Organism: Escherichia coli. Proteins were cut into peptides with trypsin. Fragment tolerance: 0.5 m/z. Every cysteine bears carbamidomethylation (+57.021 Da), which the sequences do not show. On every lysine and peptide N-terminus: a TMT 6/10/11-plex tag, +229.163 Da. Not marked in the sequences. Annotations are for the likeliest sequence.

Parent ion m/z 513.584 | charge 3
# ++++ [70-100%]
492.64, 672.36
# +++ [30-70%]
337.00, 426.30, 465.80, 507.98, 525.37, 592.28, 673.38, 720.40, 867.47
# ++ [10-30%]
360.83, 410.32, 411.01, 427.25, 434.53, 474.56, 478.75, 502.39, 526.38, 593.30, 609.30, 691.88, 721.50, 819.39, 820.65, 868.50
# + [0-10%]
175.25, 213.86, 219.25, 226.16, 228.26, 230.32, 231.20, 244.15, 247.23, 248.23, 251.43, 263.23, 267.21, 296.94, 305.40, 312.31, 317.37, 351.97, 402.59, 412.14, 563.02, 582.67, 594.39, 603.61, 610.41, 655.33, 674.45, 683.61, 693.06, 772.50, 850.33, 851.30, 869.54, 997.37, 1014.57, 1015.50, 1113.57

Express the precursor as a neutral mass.
1537.730 Da, the result of (m/z minus 1.00728) times 3.

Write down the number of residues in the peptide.
A total of 10 residues.

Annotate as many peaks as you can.
y1 175.25
y2 312.31
y3 426.30
y3++ 213.86
y4 525.37
y4++ 263.23
y5 672.36
y5++ 337.00
y6 819.39
y6++ 410.32
y7++ 474.56
b1 317.37
b3 592.28
b3++ 296.94
b4 720.40
b4++ 360.83
b5 867.47
b5++ 434.53
b6 1014.57
b7 1113.57
y9-H2O+++ or y9-NH3+++ 402.59
y3 M+1 427.25
y4 M+1 526.38
b3 M+1 593.30
y5 M+1 673.38
b4 M+1 721.50
b5 M+1 868.50
b6 M+1 1015.50

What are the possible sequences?
SCDQFFVNHR (99%)

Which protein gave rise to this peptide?
Small ribosomal subunit protein uS2 (rpsB, P0A7V2), residues 86 to 95.